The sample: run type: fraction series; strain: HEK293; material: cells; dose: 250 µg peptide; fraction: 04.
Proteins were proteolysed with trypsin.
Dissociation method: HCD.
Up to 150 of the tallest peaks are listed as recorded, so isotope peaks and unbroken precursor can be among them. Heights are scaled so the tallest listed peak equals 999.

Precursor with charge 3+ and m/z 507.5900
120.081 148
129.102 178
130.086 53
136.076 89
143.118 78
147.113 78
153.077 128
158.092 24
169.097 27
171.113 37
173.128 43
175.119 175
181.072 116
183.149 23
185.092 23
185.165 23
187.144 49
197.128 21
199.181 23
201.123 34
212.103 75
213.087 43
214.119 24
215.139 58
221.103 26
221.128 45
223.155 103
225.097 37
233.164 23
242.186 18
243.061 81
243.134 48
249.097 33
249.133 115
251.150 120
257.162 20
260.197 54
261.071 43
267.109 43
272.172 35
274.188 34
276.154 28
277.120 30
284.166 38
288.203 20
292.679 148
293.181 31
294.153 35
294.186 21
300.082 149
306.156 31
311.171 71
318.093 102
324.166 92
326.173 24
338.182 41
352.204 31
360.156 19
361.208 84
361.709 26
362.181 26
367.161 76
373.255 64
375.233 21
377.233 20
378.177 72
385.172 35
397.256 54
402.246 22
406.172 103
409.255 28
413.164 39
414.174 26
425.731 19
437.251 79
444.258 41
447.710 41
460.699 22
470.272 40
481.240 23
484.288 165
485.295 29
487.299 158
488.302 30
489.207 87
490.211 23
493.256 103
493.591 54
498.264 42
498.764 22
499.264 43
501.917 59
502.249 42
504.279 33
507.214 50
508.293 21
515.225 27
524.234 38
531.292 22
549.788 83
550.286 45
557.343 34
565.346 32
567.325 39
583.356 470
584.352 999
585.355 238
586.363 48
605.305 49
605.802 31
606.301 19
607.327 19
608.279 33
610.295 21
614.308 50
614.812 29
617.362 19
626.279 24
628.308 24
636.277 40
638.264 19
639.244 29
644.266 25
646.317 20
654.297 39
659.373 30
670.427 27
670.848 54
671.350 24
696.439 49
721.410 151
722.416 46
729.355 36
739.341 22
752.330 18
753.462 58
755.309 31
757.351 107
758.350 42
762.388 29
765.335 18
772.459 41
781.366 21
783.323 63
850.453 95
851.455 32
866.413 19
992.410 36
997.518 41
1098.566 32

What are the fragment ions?
175.12 y1 +R
274.19 y2 +V
373.26 y3 +V
487.30 y4 +N
584.35 y5 +P
292.68 y5++
721.41 y6 +H
361.21 y6++
850.45 y7 +E
425.73 y7++
997.52 y8 +F
499.26 y8++
1098.57 y9 +T
549.79 y9++
614.31 y10++ +E
670.85 y11++ +L
181.07 b1 +[+43.0058]-H
294.15 b2 +L
212.10 b3++ +E
158.09 y1-NH3
257.16 y2-NH3
470.27 y4-NH3
567.33 y5-NH3
284.17 y5-NH3++
605.31 y10-H2O++
153.08 a1
501.92 p-NH3+++
311.17 internal-PNV
414.17 internal-FEH
515.23 internal-TFEH
120.08 immonium F
293.18 y5++ 13C
361.71 y6++ 13C
488.30 y4 13C
502.25 p-NH3+++ 13C
550.29 y9++ 13C
585.36 y5 13C
586.36 y5 13C2
605.80 y10-H2O++ 13C
606.30 y10-H2O++ 13C2
614.81 y10++ 13C
671.35 y11++ 13C
722.42 y6 13C
851.46 y7 13C

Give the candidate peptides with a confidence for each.
  [+43.0058]-HLETFEHPNVVR [very strong]